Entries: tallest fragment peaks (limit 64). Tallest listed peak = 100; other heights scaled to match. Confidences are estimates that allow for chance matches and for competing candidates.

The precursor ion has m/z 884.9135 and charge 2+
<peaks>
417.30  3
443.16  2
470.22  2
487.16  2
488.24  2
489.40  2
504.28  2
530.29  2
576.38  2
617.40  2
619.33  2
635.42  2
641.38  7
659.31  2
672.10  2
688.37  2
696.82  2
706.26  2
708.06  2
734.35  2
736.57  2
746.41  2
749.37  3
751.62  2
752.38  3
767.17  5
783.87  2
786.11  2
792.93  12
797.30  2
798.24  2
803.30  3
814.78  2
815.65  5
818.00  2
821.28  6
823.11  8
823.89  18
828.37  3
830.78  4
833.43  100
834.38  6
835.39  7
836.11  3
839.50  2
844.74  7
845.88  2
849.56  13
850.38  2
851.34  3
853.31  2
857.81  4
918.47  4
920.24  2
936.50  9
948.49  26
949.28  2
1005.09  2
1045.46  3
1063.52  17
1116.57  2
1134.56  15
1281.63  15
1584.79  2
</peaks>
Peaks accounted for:
- b5-H2O, 470.22
- y4, 489.40
- y5, 576.38
- b6-H2O, 617.40
- b6, 635.42
- y11++, 641.38
- b7-H2O, 688.37
- y6, 736.57
- y13++, 749.37
- y14-H2O++, 783.87
- y14++, 792.93
- b8-H2O, 803.30
- b8, 821.28
- y15++, 828.37
- y7, 833.43
- y7 isotope, 834.38
- b9-H2O, 918.47
- b9, 936.50
- y8, 948.49
- y9-H2O, 1045.46
- y9, 1063.52
- y10-H2O, 1116.57
- y10, 1134.56
- y11, 1281.63
- y14, 1584.79
Possible sequences: {"IASSEFADDPC[Carbamidomethyl]SSVKR": "firm"}
Calculated monoisotopic mass: 1767.8098 Da
Precursor mass error: +1.5 ppm
Matched intensity: 65%
Bond coverage: 11 of 15

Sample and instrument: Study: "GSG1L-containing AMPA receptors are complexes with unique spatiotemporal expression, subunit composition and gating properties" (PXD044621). Source organism: Rattus norvegicus. The study characterises AMPA receptor complexes containing the auxiliary subunit GSG1L in rat brain. GSG1L-containing complexes were affinity purified from solubilized brain membranes of wild-type rats with three anti-GSG1L antibodies, with GSG1L knockout brain as negative control, and co-purified proteins were quantified by LC-MS/MS. Affinity purification from solubilized rat brain membranes; SDS-PAGE, silver stain, lanes cut in two, in-gel trypsin digestion; nano-LC C18 reversed phase, Orbitrap Elite, positive ESI, CID top-10 data-dependent acquisition. Recorded for this sample: material: brain membranes; extract: affinity purified protein complexes, in-gel tryptic digest. Proteolysis: trypsin. Mass spectrometer used: LTQ Orbitrap Elite. Low-resolution MS/MS; allow 0.5 m/z on fragment masses.